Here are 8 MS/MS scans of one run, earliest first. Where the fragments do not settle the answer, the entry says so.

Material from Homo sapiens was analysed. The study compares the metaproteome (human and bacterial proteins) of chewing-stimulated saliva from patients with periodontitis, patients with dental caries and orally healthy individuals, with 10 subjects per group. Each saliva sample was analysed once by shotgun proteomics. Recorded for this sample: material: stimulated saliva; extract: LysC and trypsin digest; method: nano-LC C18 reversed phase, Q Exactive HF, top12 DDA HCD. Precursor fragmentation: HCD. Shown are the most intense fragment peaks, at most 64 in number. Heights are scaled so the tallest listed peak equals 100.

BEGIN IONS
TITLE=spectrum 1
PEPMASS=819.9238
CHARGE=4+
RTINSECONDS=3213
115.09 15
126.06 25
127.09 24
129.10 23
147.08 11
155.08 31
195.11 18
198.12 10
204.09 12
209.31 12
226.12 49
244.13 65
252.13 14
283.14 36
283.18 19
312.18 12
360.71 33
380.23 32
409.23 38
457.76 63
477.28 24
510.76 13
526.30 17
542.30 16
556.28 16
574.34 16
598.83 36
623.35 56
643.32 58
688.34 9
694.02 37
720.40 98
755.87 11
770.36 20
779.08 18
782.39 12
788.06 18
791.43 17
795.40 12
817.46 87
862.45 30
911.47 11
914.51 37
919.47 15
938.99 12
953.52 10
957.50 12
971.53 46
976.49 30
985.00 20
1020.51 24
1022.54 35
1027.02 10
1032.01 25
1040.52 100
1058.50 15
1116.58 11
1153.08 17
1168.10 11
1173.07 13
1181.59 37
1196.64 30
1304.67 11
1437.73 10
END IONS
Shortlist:
1. SRSPQSPPGKPQGPPPQGGNQPQGPPPPPGKPQ as its M+1 isotope [highly likely, 90%]
Modifications: none
Interpreted peaks: internal-PG-28 at 127.09, y_1 at 147.08, internal-PG at 155.08, internal-PP at 195.11, y_2-18 at 226.12, y_2 at 244.13, internal-PPG at 252.13, internal-PQG at 283.14, internal-PGK at 283.18, y_6^2 at 312.18, y_7^2 at 360.71, internal-PPGK at 380.23, y_8^2 at 409.23, y_9^2 at 457.76, internal-PPGKP at 477.28, y_5 at 526.30, b_5 at 556.28, internal-PPPPGK at 574.34, y_12^2 at 598.83, y_6 at 623.35, b_6 at 643.32, b_21^3 at 694.02, y_7 at 720.40, b_24^3 at 788.06, y_8 at 817.46, b_17^2 at 862.45, y_9 at 914.51, b_19^2 at 919.47, y_10 at 971.53, b_20^2 at 976.49, b_10 at 1022.54, b_21-17^2 at 1032.01, b_21^2 at 1040.52, b_23^2 at 1153.08, b_24-17^2 at 1173.07, b_24^2 at 1181.59, y_12 at 1196.64, b_13 at 1304.67

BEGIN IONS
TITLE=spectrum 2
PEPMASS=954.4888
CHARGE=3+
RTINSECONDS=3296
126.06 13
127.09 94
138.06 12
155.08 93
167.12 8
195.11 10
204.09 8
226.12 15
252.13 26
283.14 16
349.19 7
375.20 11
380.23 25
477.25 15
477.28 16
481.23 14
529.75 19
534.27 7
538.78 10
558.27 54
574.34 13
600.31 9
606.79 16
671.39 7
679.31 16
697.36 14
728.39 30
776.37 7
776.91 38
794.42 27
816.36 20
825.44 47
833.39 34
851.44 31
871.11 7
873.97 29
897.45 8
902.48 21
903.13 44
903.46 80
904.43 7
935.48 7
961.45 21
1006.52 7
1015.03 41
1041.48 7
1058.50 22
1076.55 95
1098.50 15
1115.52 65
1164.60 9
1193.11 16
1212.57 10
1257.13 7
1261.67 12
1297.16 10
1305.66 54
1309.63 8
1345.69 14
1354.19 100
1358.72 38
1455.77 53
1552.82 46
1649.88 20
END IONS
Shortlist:
1. GPPPQGGNQPQGPPPPPGKPQGPPPQGGNK [highly likely, 95%]
2. PGPPQGGNQPQGPPPPPGKPQGPPPQGGNK [less likely, 5%]
Modifications: none
Interpreted peaks (best match): a_2 at 127.09, b_2 at 155.08, internal-PP-28 at 167.12, internal-PP at 195.11, internal-PQ at 226.12, b_3 at 252.13, internal-PQG at 283.14, b_4 at 349.19, y_4 at 375.20, internal-PPGK at 380.23, b_5 at 477.25, internal-PPPGK at 477.28, b_6 at 534.27, y_11^2 at 538.78, internal-PPPPGK at 574.34, y_6 at 600.31, y_7 at 697.36, y_15^2 at 728.39, y_16^2 at 776.91, y_8 at 794.42, b_9-17 at 816.36, y_17^2 at 825.44, b_9 at 833.39, y_9 at 851.44, y_18^2 at 873.97, y_19^2 at 902.48, y_28^3 at 903.13, y_28^3 isotope at 903.46, y_29^3 at 935.48, y_21-17^2 at 1006.52, y_21^2 at 1015.03, b_11-17 at 1041.48, b_11 at 1058.50, y_11 at 1076.55, b_12-17 at 1098.50, b_12 at 1115.52, y_24^2 at 1164.60, y_25^2 at 1193.11, b_13 at 1212.57, y_26^2 at 1257.13, y_13 at 1261.67, y_27-17^2 at 1297.16, y_27^2 at 1305.66, b_14 at 1309.63, y_28-17^2 at 1345.69, y_28^2 at 1354.19, y_14 at 1358.72, y_15 at 1455.77, y_16 at 1552.82, y_17 at 1649.88

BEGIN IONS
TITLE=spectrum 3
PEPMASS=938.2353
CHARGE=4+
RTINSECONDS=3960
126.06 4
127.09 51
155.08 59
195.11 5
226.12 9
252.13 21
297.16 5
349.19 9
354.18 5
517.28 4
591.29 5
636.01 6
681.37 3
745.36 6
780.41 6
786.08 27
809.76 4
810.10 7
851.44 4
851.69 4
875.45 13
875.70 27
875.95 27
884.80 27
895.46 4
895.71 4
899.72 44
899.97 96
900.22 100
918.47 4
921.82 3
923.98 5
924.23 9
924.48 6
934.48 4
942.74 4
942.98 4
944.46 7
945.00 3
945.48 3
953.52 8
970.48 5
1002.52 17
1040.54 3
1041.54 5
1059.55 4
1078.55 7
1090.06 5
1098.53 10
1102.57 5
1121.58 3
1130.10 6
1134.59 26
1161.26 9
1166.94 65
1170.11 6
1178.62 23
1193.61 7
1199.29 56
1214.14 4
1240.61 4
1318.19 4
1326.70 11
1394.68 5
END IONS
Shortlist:
1. GPPPPAGGNPQQPQAPPAGQPQGPPRPPQGGRPSRPPQ [highly likely, 90%]
Modifications: none
Interpreted peaks: a_2 at 127.09, b_2 at 155.08, internal-PP at 195.11, y_2-18 at 226.12, b_3 at 252.13, internal-PQA at 297.16, b_4 at 349.19, internal-PQQ at 354.18, b_6 at 517.28, y_18^3 at 636.01, y_6 at 681.37, b_9 at 745.36, y_23^3 at 786.08, y_24^3 at 809.76, y_24^3 isotope at 810.10, y_35^4 at 875.45, y_35^4 isotope at 875.70, y_35^4 2nd isotope at 875.95, y_26^3 at 884.80, y_36^4 at 899.72, y_36^4 isotope at 899.97, y_36^4 2nd isotope at 900.22, y_37^4 at 923.98, y_37^4 isotope at 924.23, y_37^4 2nd isotope at 924.48, y_9-17 at 934.48, y_18-17^2 at 945.00, y_18^2 at 953.52, b_11 at 970.48, y_29^3 at 1002.52, y_30^3 at 1040.54, y_31^3 at 1059.55, y_32^3 at 1078.55, b_12 at 1098.53, y_22-17^2 at 1121.58, y_22^2 at 1130.10, y_34^3 at 1134.59, y_35^3 at 1166.94, y_23-17^2 at 1170.11, y_23^2 at 1178.62, y_36^3 at 1199.29, y_24^2 at 1214.14, y_26-17^2 at 1318.19, y_26^2 at 1326.70, b_15 at 1394.68

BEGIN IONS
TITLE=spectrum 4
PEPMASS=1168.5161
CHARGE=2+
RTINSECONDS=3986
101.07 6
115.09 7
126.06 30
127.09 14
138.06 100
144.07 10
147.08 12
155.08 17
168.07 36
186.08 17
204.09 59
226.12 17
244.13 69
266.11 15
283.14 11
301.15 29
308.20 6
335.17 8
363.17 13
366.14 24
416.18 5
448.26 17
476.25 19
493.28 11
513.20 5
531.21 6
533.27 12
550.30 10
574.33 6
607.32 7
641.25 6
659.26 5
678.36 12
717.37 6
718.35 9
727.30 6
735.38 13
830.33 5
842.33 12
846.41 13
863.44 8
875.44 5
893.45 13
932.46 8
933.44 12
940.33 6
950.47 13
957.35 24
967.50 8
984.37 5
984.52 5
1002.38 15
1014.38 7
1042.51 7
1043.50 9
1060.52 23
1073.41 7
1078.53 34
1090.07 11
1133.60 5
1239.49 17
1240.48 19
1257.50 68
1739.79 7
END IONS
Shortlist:
1. QGPPLGGQQSQPSAGDGNQDDGPQ as its M+1 isotope [highly likely, 90%]
Modifications: none
Interpreted peaks: a_1 at 101.07, internal-GP-28 at 127.09, y_1 at 147.08, internal-GP at 155.08, y_2-18 at 226.12, y_2 at 244.13, b_3-17 at 266.11, b_3 at 283.14, y_3 at 301.15, internal-PPL at 308.20, b_4-17 at 363.17, y_4 at 416.18, b_5-17 at 476.25, b_5 at 493.28, y_5-18 at 513.20, y_5 at 531.21, b_6-17 at 533.27, b_6 at 550.30, b_7 at 607.32, y_6-18 at 641.25, y_6 at 659.26, b_8-18 at 717.37, b_8-17 at 718.35, b_8 at 735.38, y_8 at 830.33, b_9-17 at 846.41, b_9 at 863.44, b_10-18 at 932.46, b_10-17 at 933.44, b_10 at 950.47, y_10-18 at 984.37, y_10 at 1002.38, b_11-18 at 1060.52, y_11 at 1073.41, b_11 at 1078.53, y_13-18 at 1239.49, y_13-17 at 1240.48, y_13 at 1257.50

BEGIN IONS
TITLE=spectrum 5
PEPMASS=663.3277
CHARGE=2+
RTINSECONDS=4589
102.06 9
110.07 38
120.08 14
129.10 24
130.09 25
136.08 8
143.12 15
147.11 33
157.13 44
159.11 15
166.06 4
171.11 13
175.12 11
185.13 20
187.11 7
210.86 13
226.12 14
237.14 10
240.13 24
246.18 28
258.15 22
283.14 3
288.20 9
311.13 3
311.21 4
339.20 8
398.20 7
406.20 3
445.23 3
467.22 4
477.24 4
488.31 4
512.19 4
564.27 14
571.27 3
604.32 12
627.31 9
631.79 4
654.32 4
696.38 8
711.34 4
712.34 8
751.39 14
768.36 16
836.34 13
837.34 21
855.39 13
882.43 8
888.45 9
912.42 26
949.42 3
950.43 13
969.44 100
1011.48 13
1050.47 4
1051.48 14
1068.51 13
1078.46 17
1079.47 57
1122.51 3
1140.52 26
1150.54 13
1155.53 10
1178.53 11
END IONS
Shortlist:
1. GLSVGGSGFSASSGR [almost certain, 99%]
Modifications: none
Interpreted peaks: imm F at 120.08, a_2 at 143.12, b_2 at 171.11, y_1 at 175.12, b_3-18 at 240.13, b_3 at 258.15, b_4-18 at 339.20, y_4 at 406.20, y_5 at 477.24, y_6 at 564.27, p-18^2 at 654.32, y_7 at 711.34, y_8 at 768.36, y_9 at 855.39, y_10 at 912.42, y_11 at 969.44, y_12-17 at 1051.48, y_12 at 1068.51, y_13 at 1155.53

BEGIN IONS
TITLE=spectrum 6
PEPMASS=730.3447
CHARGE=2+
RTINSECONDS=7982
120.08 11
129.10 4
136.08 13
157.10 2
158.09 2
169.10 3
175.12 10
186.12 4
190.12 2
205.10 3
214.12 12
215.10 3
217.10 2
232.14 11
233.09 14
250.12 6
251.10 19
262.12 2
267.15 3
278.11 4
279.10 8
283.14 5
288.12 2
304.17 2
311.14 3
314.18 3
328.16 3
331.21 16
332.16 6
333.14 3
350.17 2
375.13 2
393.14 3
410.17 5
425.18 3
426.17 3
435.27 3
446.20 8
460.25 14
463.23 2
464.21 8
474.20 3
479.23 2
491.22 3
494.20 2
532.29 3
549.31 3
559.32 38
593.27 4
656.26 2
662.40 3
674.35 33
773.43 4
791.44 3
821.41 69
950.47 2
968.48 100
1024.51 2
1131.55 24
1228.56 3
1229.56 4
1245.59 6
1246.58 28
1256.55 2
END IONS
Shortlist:
1. GGVNYFFDVEVGR as its M+1 isotope [more likely than not, 70%]
2. GGVN(deam)YFFDVEVGR [less likely, 20%]
Interpreted peaks (best match): imm F at 120.08, internal-GV-28 at 129.10, imm Y at 136.08, internal-GV at 157.10, y_1-17 at 158.09, y_1 at 175.12, a_3 at 186.12, b_3 at 214.12, internal-DV at 215.10, y_2 at 232.14, internal-NY-28 at 250.12, internal-NY at 278.11, b_4-17 at 311.14, y_3-17 at 314.18, b_4 at 328.16, y_3 at 331.21, internal-FFD at 410.17, internal-NYF at 425.18, y_4 at 460.25, b_5-17 at 474.20, y_5 at 559.32, y_6 at 674.35, y_7 at 821.41, y_8-18 at 950.47, y_8 at 968.48, y_9 at 1131.55, y_10-17 at 1228.56, y_10-17 isotope at 1229.56, y_10 at 1245.59

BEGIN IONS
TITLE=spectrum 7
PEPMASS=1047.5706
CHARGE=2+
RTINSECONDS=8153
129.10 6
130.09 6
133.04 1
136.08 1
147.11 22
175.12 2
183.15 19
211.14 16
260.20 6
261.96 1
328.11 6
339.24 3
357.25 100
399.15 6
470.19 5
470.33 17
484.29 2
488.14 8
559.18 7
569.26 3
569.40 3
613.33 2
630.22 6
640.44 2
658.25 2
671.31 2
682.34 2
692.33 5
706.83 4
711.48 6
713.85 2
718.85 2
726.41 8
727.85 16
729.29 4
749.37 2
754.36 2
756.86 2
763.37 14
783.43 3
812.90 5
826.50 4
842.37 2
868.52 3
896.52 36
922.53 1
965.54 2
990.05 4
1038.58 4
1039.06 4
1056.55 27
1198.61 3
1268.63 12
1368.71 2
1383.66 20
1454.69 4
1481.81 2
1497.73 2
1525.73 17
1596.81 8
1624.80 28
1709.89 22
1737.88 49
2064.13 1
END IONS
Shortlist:
1. DVIRELGIC(cam)PDDAAVIPIK [almost certain, 99%]
Modifications: carbamidomethylation on C9
Interpreted peaks: y_1-18 at 129.10, y_1-17 at 130.09, imm C(cam) at 133.04, y_1 at 147.11, internal-IP-28 at 183.15, internal-IP at 211.14, y_2 at 260.20, internal-PDD at 328.11, y_3-18 at 339.24, y_3 at 357.25, internal-PDDA at 399.15, internal-PDDAA at 470.19, y_4 at 470.33, b_4 at 484.29, internal-C(cam)PDD at 488.14, internal-PDDAAV at 569.26, y_5 at 569.40, b_5 at 613.33, y_6 at 640.44, b_12^2 at 692.33, y_7 at 711.48, b_13-18^2 at 718.85, b_6 at 726.41, b_13^2 at 727.85, b_14-18^2 at 754.36, b_14^2 at 763.37, b_7 at 783.43, b_15^2 at 812.90, y_8 at 826.50, a_8 at 868.52, b_8 at 896.52, y_18^2 at 990.05, y_10 at 1038.58, p-17^2 at 1039.06, b_9 at 1056.55, y_11 at 1198.61, b_11 at 1268.63, y_13 at 1368.71, b_12 at 1383.66, b_13 at 1454.69, y_14 at 1481.81, a_14 at 1497.73, b_14 at 1525.73, a_15 at 1596.81, b_15 at 1624.80, a_16 at 1709.89, b_16 at 1737.88

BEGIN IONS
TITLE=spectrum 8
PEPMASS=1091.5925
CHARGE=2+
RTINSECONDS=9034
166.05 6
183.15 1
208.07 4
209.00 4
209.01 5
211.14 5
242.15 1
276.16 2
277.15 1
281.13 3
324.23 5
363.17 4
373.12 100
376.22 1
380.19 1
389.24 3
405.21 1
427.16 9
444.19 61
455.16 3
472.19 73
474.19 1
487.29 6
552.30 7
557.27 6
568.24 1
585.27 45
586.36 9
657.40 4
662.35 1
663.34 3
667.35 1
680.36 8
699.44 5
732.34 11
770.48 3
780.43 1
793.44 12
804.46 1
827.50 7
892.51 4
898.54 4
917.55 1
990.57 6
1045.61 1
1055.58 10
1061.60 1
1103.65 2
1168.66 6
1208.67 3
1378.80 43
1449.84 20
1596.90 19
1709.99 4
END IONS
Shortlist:
1. QNMVLFAPIIYVLQYLEK [highly likely, 90%]
Modifications: none
Interpreted peaks: y_2 at 276.16, internal-PII at 324.23, internal-IYV at 376.22, y_3 at 389.24, internal-LQY at 405.21, internal-PIIY at 487.29, y_4 at 552.30, internal-PIIYV at 586.36, y_5-18 at 662.35, y_5-17 at 663.34, y_5 at 680.36, internal-PIIYVL at 699.44, y_6 at 793.44, y_7 at 892.51, y_8 at 1055.58, y_9 at 1168.66, y_11 at 1378.80, y_12 at 1449.84, y_13 at 1596.90, y_14 at 1709.99